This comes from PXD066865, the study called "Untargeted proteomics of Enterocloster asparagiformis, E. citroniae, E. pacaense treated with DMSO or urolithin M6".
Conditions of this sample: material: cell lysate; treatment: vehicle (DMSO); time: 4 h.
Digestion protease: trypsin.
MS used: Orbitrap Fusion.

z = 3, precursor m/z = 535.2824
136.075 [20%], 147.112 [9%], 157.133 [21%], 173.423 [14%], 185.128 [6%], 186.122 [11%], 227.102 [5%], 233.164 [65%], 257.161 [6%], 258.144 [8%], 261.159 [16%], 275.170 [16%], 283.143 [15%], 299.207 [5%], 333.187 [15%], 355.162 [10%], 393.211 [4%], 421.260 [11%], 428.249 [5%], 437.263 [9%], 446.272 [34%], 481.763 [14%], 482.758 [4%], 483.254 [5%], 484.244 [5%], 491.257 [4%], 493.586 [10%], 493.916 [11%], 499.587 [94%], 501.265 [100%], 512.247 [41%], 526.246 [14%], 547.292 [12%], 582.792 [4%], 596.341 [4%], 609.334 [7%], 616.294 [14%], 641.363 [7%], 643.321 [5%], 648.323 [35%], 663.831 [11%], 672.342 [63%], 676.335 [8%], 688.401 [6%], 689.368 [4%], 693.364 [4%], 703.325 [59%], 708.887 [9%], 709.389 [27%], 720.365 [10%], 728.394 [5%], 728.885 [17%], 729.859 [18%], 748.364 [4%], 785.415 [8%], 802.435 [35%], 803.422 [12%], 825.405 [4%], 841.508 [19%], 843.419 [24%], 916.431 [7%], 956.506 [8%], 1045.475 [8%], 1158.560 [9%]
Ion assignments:
m/z 147.112: y1
m/z 275.170: y2
m/z 501.265: y4
m/z 616.294: y5
m/z 703.325: y6
m/z 916.431: y8
m/z 1045.475: y9
m/z 1158.560: y10
m/z 672.342: y12++
m/z 728.885: y13++
m/z 261.159: b2
m/z 446.272: b4
m/z 688.401: b6
m/z 802.435: b7
m/z 257.161: y2-H2O
m/z 258.144: y2-NH3
m/z 483.254: y4-H2O
m/z 484.244: y4-NH3
m/z 663.831: y12-NH3++
m/z 785.415: b7-NH3
m/z 393.211: b7-NH3++
m/z 720.365: b13-H2O++
m/z 233.164: a2
m/z 186.122: GK internal
m/z 227.102: PE internal
m/z 299.207: LGK internal
m/z 355.162: PEQ internal
m/z 428.249: GKLE internal
Peptide candidates:
#1 FLGKLENVSDPEQK (prob. 99%)
Modified residues: none; Monoisotopic mass: 1602.8253 Da; Precursor mass error: +0.0 ppm; Share of listed intensity explained: 51%; Backbone bonds with an ion: 11 of 13; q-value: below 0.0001; Source protein: GMP synthase (glutamine-hydrolyzing) (guaA, C0D658); Location: 209-222; Observed mass: 1602.825 Da; Order not shown by the fragments: G3-K4, P11-E12